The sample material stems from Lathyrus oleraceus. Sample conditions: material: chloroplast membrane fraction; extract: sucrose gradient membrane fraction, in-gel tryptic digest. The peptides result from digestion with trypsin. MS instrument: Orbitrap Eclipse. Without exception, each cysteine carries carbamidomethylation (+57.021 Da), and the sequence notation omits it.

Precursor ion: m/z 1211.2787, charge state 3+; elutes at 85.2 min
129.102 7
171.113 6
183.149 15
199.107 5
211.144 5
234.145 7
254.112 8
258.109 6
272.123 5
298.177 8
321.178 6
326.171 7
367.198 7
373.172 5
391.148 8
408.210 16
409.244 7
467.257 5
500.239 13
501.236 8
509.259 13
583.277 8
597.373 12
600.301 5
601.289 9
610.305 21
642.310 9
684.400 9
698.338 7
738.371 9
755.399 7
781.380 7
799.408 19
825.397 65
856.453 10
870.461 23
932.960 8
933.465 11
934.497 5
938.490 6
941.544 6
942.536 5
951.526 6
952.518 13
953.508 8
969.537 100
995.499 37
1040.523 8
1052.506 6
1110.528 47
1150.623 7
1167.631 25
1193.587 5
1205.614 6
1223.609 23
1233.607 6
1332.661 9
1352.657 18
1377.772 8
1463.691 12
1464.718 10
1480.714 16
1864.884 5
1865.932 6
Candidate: KQINISDAVPTPISSDTPSSIQEIDGISQTTSSSK (99%)
PTMs: none
Chemical formula: C152H255N41O61
Calculated monoisotopic mass: 3630.8112 Da
Precursor mass error: +0.8 ppm
Matched intensity: 79%
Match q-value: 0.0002
Observed mass: 3630.814 Da
Stretches of unproven order: K1-I5, D7-A8, P10-T11, P12-I13, S14-T17, P18-I21, S34-K35
Interpreted peaks: 234.145 [y(2)] | 321.178 [y(3)] | 408.210 [y(4)] | 509.259 [y(5)] | 610.305 [y(6)] | 738.371 [y(7)] | 825.397 [y(8)] | 938.490 [y(9)] | 995.499 [y(10)] | 1110.528 [y(11)] | 1223.609 [y(12)] | 1352.657 [y(13)] | 1480.714 [y(14)] | 932.960 [y(18)(2+)] | 597.373 [b(5)] | 684.400 [b(6)] | 870.461 [b(8)] | 969.537 [b(9)] | 1167.631 [b(11)] | 1377.772 [b(13)] | 129.102 [y(1)-18] | 1463.691 [y(14)-17] | 467.257 [b(4)-17] | 951.526 [b(9)-18] | 952.518 [b(9)-17] | 1150.623 [b(11)-17] | 941.544 [a(9)] | 1205.614 [parent-17(3+)] | 171.113 [int AV] | 183.149 [int PI-28] | 199.107 [int PT] | 211.144 [int PI] | 254.112 [int PSS-18] | 258.109 [int QE] | 272.123 [int PSS] | 298.177 [int VPT] | 373.172 [int SDAV] | 391.148 [int SSDT] | 409.244 [int PTPI] | 500.239 [int PISSD] | 642.310 [int PSSIQE] | 933.465 [y(18)(2+) isotope]